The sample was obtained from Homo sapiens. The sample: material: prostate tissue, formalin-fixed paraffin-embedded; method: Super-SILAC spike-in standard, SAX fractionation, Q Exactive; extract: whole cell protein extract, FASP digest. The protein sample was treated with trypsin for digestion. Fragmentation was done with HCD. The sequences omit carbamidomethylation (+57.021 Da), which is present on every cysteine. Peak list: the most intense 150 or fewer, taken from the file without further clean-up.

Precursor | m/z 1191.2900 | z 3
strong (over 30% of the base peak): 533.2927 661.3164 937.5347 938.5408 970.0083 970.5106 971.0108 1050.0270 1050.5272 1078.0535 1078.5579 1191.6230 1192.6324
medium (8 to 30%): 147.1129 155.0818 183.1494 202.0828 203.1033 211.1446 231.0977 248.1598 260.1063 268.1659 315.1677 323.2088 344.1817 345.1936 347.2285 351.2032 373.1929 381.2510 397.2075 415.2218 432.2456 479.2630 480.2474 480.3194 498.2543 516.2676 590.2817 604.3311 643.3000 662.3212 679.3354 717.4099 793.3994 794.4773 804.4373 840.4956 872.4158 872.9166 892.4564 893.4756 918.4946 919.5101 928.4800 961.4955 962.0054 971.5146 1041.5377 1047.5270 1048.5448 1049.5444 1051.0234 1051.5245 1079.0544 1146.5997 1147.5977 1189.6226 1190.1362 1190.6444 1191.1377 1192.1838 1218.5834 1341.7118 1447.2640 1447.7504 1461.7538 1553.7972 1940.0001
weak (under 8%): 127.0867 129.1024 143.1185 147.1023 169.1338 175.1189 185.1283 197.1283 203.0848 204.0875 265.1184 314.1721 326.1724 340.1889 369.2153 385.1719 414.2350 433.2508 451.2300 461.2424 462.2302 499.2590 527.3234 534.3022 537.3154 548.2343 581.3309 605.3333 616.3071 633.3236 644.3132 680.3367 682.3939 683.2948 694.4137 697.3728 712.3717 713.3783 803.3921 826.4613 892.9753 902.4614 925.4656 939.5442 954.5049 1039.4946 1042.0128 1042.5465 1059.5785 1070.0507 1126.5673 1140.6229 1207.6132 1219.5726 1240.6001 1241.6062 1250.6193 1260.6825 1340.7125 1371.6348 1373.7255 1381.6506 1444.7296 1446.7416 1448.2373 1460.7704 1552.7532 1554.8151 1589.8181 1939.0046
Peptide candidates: {"TELATYPGIIVSNICPGPVQSNIVENSLAGEVTK with an M+1 precursor": "85%"}
Chemical formula: C156H256N40O53S; Calculated monoisotopic mass: 3569.8287 Da; Matched intensity: 52%; From protein: Dehydrogenase/reductase SDR family member 7 (DHRS7, Q9Y394); Location: 219-252; Species: Homo sapiens
Fragment ions: 970.51: y19 2+ isotope; 970.01: y19 2+; 971.01: y19 2+ 2nd isotope; 1050.53: y20 2+ isotope; 661.32: b6-H2O; 533.29: y5; 1050.03: y20 2+; 1047.53: y10; 971.51: y19 2+ 3rd isotope; 604.33: y6; 231.10: b2; 1146.60: y11; 344.18: b3; 662.32: b6-H2O isotope; 248.16: y2; 679.34: b6; 1147.60: y11 isotope; 268.17: int PGI; 498.25: b5-H2O; 347.23: y3; 1051.02: y20 2+ 2nd isotope; 918.49: y9; 961.50: y19-NH3 2+; 893.48: y17 2+ isotope; 479.26: int PGPVQ; 928.48: b9-H2O; 381.25: int PGII; 480.32: int PGIIV; 1940.00: y19 isotope; 1051.52: y20 2+ 3rd isotope; 147.11: y1; 516.27: b5; 397.21: b4-H2O; 717.41: y7; 155.08: int PG; 351.20: int PGPV; 203.10: a2; 1341.71: b13-H2O; 202.08: int SN; 962.01: y19-NH3 2+ isotope; 315.17: int SNI; 804.44: y8; 415.22: b4; 1059.58: b10; 169.13: int PV-CO; 1373.73: y13; 129.10: y1-H2O; 326.17: b3-H2O; 680.34: b6 isotope; 892.98: y17 2+; 127.09: int PG-CO; 451.23: y9-NH3 2+; 1460.77: y14; 1939.00: y19; 605.33: y6 isotope; 1446.74: y28 2+; 499.26: b5-H2O isotope; 314.17: int ELA; 197.13: int PV; 185.13: int LA; 265.12: int TY; 1140.62: b11-H2O; 414.24: int IVSN